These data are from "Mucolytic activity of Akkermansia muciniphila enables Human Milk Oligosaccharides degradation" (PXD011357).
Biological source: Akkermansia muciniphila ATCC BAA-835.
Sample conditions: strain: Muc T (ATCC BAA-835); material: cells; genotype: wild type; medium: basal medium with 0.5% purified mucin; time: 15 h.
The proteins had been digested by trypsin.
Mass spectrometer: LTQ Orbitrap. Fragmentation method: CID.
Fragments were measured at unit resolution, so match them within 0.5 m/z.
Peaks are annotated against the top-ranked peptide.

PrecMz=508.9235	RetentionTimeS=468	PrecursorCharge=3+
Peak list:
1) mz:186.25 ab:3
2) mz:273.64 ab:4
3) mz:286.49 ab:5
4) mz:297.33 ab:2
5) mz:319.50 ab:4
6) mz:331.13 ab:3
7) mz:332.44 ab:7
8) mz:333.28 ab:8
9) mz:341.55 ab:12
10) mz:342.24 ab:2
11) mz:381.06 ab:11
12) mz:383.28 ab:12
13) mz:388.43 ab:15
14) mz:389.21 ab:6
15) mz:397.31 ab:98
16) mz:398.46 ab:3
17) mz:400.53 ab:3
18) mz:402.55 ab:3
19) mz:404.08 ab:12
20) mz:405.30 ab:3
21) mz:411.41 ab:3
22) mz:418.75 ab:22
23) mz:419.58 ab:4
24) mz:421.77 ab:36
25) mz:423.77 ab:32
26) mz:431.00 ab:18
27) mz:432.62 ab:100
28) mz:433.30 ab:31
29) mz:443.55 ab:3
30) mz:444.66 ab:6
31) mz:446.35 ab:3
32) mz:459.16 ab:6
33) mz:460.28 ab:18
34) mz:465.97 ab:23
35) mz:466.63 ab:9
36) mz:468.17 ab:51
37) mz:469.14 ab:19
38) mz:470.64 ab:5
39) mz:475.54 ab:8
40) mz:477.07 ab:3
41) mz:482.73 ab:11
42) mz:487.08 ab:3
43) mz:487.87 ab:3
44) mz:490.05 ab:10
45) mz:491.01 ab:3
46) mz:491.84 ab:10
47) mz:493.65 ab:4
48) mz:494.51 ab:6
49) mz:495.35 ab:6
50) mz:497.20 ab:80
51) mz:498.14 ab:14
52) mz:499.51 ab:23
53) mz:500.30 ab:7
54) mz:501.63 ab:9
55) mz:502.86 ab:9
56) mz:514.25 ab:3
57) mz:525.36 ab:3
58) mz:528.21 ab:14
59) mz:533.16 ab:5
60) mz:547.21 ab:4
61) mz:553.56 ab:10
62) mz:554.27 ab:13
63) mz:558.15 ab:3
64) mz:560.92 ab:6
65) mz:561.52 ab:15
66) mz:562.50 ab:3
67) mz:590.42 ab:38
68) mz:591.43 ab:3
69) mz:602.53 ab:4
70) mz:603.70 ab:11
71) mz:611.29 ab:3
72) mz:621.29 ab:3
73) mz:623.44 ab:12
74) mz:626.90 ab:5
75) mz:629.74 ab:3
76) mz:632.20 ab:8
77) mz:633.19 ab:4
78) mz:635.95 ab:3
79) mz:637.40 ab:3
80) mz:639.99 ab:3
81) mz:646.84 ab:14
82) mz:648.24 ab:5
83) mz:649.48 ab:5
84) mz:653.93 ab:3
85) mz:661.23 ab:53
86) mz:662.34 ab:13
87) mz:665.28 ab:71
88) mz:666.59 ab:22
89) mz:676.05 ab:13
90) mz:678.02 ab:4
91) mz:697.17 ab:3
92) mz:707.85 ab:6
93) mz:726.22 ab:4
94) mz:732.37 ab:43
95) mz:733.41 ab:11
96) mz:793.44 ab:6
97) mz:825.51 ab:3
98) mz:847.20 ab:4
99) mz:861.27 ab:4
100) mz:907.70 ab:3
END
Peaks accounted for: 404.08 y3, 533.16 y4, 590.42 y5, 661.23 y6, 331.13 y6++, 732.37 y7, 431.00 y8++, 499.51 y9++, 465.97 y12+++, 528.21 b4, 665.28 b5, 793.44 b6, 397.31 b6++, 432.62 b7++, 468.17 b8++, 497.20 b9++, 561.52 b10++, 676.05 b12++, 421.77 y8-H2O++, 648.24 b5-NH3, 423.77 b7-H2O++, 591.43 y5 13C, 662.34 y6 13C, 733.41 y7 13C
First choice: ERLEHQAAGETQR, probability 99%
Modifications: none
Theoretical neutral mass: 1523.7441 Da
Precursor error: +3.0 ppm
Matched intensity: 59%
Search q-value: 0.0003
Source protein: Lysine--tRNA ligase (lysS, B2UQ97)
Protein positions: 431-443
Organism: Akkermansia muciniphila
Measured neutral mass: 1523.749 Da